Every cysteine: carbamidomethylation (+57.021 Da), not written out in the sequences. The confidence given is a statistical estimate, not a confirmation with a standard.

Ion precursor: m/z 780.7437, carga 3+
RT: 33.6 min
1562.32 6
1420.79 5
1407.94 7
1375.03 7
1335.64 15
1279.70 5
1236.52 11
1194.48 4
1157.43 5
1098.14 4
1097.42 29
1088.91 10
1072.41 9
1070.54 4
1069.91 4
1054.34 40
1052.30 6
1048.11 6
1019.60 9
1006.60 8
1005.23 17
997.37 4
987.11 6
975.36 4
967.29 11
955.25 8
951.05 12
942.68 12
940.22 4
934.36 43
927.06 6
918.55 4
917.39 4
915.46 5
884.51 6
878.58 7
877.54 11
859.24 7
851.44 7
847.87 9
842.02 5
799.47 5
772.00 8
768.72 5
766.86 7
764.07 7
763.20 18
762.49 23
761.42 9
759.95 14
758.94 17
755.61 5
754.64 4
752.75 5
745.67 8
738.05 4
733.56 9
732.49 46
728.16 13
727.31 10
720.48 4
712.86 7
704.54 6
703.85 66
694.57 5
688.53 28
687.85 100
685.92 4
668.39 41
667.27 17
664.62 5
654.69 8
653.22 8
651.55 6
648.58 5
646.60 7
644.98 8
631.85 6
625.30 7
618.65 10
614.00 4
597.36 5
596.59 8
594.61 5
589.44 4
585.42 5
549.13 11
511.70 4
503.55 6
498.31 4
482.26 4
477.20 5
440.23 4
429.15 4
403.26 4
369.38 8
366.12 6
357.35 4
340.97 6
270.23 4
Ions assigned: b3 270.23, b5 440.23, y5 549.13, b14++ 618.65, b7 625.30, y13++ 644.98, b15++ 668.39, b16++ 703.85, b17++ 732.49, y9 934.36, y20++ 951.05, b11 955.25, b22++ 997.37, b23++ 1054.34, b24-H2O++ or b24-NH3++ 1088.91, b24++ 1097.42, b14 1236.52, b15 1335.64
Peptide call: GVLVAGQSGDAPAIVAGVNDSDLSK
Assignment confidence: 99%
Elemental formula: C99H166N28O37; Monoisotopic mass: 2339.1969 Da; Precursor mass error: +5.3 ppm; Matched intensity: 35%; Backbone bonds with an ion: 13 of 24; Precursor neutral mass: 2339.209 Da; Residues the ladder does not order: G1-L3, V4-A5, G6-Q7, S8-A11, A13-I14, V18-D20, S21-D22

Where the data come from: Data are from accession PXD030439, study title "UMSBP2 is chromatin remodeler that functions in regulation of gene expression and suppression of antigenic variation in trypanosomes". The sample derives from Trypanosoma brucei. Sample details: material: cell lysate; treatment: affinity pull-down with TbUMSBP2 bait; extract: high-salt eluate, SDS-PAGE gel band, tryptic digest. The sample was digested using trypsin. Acquisition: CID on LTQ Orbitrap. Low-resolution MS/MS; allow 0.5 m/z on fragment masses.